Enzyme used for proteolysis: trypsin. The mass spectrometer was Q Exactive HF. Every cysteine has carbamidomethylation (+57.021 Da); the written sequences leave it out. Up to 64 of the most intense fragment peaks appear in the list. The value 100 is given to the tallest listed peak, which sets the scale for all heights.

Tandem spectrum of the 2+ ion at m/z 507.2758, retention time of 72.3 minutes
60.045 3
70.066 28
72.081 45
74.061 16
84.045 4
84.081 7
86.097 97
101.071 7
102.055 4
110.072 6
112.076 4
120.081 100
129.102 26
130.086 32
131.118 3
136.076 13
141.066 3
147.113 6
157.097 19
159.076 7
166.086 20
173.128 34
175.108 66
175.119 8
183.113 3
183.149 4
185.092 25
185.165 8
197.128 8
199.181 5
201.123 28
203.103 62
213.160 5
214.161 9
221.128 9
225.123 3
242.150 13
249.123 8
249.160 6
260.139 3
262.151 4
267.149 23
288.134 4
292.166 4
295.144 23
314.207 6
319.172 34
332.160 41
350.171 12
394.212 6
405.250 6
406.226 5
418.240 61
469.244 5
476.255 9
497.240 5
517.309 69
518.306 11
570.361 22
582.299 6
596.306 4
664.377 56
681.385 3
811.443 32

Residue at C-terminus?
R, arginine.

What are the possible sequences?
TTFFVVGSR
Match probability: 99%

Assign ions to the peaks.
imm S at 60.045 | imm V at 72.081 | a1+ at 74.061 | imm F at 120.081 | int. VG-CO at 129.102 | int. VG at 157.097 | a2+ at 175.108 | y1+ at 175.119 | b2-H2O+ at 185.092 | b2+ at 203.103 | int. TF-CO at 221.128 | int. TF at 249.123 | y2+ at 262.151 | int. FF-CO at 267.149 | int. FF at 295.144 | y3+ at 319.172 | b3-H2O+ at 332.160 | b3+ at 350.171 | int. FFV at 394.212 | y7++ at 406.226 | y4+ at 418.240 | a4+ at 469.244 | b4+ at 497.240 | y5+ at 517.309 | b5+ at 596.306 | y6+ at 664.377 | y7+ at 811.443

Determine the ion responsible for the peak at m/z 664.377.
The ion at m/z 664.377 is y6+, corresponding to the last 6 residues (FVVGSR), charge 1+.

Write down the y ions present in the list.
y1, y2, y3, y4, y5, y6 and y7.

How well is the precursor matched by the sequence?
A theoretical m/z of 507.2744 puts the error at +2.8 ppm.